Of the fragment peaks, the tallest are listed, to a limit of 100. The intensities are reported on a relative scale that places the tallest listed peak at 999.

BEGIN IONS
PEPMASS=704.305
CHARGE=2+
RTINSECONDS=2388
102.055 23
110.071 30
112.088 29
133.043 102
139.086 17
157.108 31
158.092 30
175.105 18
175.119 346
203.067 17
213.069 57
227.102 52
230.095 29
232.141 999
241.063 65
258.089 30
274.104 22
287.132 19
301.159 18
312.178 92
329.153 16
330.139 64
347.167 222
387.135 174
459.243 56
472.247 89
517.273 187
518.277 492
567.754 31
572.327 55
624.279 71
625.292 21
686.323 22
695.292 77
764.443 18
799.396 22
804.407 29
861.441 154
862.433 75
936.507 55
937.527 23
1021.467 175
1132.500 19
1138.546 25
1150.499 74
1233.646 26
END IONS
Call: C[Carbamidomethyl]PEC[Carbamidomethyl]GTMLFHR
Confidence: 99%
Other candidates: none close
Modified residues: carbamidomethylation on C1 and carbamidomethylation on C4 | Formula: C58H90N18O17S3 | Calculated mass: 1406.5893 Da | Matched intensity: 38% | Cleavages seen: 9 of 10 | Neutral mass: 1406.595 Da | Order not fixed by the main ion series: T6-M7
Ion assignments: 175.119 is y1, 1021.467 is y8, 387.135 is b3, 861.441 is y7, 133.043 is a1, 312.178 is y2, 695.292 is precursor-H2O++, 1150.499 is y9, 624.279 is y10++, 459.243 is y3, 572.327 is y4, 157.108 is y1-H2O, 110.071 is imm(H), 258.089 is b2, 158.092 is y1-NH3, 230.095 is a2, 804.407 is y6, 112.088 is imm(R-NH3), 102.055 is imm(E), 1132.500 is y9-H2O

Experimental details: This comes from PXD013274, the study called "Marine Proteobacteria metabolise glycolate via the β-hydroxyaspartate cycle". The biological material was derived from Paracoccus denitrificans PD1222. The sample: strain: PD1222; material: cells; time: mid-exponential phase; extract: SDS lysate, tryptic peptides (SP3). Digested with trypsin. The mass spectrometer used for acquisition was Q Exactive.